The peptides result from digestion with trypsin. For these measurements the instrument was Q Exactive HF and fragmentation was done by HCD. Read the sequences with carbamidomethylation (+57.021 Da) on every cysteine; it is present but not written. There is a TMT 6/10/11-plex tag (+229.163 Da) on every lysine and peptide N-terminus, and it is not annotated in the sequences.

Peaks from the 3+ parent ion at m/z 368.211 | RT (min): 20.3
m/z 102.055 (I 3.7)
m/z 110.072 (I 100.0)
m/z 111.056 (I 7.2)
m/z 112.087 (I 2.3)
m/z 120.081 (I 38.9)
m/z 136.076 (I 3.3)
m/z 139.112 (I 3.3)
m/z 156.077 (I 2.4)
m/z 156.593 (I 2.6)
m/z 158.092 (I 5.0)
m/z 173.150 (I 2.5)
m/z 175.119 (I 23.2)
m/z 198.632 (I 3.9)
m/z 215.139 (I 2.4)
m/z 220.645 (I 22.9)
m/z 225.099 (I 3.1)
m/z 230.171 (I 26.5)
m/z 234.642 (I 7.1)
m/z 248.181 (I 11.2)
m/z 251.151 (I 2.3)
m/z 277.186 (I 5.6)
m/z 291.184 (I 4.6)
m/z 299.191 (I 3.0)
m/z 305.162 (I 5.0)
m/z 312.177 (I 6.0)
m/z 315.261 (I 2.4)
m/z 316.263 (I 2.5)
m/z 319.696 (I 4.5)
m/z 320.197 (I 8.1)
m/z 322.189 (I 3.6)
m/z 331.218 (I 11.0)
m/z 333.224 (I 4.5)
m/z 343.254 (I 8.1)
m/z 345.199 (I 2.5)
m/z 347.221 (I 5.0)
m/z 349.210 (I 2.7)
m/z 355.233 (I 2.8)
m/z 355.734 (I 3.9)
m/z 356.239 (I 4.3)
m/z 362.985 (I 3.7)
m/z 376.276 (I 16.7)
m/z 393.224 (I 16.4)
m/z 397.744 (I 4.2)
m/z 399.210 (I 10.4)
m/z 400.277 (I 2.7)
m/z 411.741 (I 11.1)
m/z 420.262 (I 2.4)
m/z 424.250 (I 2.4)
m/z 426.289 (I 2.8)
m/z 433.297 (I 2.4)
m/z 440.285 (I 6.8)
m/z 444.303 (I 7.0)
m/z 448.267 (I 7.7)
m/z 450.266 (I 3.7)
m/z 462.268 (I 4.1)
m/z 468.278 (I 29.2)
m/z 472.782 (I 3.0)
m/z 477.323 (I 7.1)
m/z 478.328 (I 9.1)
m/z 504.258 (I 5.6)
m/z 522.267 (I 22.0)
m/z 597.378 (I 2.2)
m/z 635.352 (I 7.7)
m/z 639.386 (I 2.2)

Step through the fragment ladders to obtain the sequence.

Precursor at m/z 368.211 and 3+, hence neutral mass 1101.611 Da.

y ladder from the C-terminus, baseline water + proton = 19.018:
y1 175.119: +156.101 = R
y2 322.189: +147.070 = F
y3 393.224: +71.035 = A
y4 522.267: +129.043 = E
y5 635.352: +113.085 = L/I
Step from the final y ion to the whole peptide (MH+): 467.27 = a gap (could be H + T, after taking off the terminal +229.16, in either order)

b fragments, read from the N-terminus, starting with one proton (1.007):
b1 331.218: +330.211 = T with the terminal +229.16
b2 468.278: +137.060 = H

matched_peptide = THLEAFR; calculated_mass = 1101.613 Da. The steps do not tell L from I, so the letters chosen there are not shown by the ladders.

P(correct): 99%
Annotated peaks:
imm. E: 102.055
imm. H: 110.072
imm. R-NH3: 112.087
imm. F: 120.081
y1-NH3: 158.092
y1: 175.119
tag ion: 230.171
b2++: 234.642
internal-HL: 251.151
b3++: 291.184
y2-NH3: 305.162
y2: 322.189
b1: 331.218
y3: 393.224
a2: 440.285
b2-H2O: 450.266
b2: 468.278
y4-H2O: 504.258
y4: 522.267
y5: 635.352